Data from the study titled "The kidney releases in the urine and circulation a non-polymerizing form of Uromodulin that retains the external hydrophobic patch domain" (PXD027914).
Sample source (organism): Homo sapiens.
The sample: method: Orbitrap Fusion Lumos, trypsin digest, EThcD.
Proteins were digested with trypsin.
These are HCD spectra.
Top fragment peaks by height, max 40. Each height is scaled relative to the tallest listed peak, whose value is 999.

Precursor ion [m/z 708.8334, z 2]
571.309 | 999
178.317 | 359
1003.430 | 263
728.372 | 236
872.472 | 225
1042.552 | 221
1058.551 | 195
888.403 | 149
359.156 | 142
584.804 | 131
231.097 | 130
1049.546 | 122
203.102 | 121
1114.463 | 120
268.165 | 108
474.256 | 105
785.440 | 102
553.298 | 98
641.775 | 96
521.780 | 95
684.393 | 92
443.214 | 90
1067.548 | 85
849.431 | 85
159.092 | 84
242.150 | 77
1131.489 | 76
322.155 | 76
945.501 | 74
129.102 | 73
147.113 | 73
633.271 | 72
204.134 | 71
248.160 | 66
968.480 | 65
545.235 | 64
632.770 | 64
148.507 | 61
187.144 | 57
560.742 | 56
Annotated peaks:
147.113	y1 +K
204.134	y2 +G
728.372	y7
888.403	y8 +C[+57.0215]
1003.430	y9 +D
1131.489	y10 +Q
129.102	y1-18
1114.463	y10-17
268.165	b3-18
159.092	imm W
Sequences that fit:
  ATLQDC[+57.0215]PSGPWGK - 99%
Modified residues: carbamidomethylation on C6 | Elemental formula: C61H93N17O20S | Error: +1.3 ppm | Matched intensity: 23% | Bonds covered: 6 of 12 | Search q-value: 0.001 | Protein: CD5 antigen-like (CD5L, O43866) | Residues: 213-225 | Protein's organism: Homo sapiens | Measured neutral mass: 1415.652 Da | Order not shown by the fragments: A1-L3, P7-W11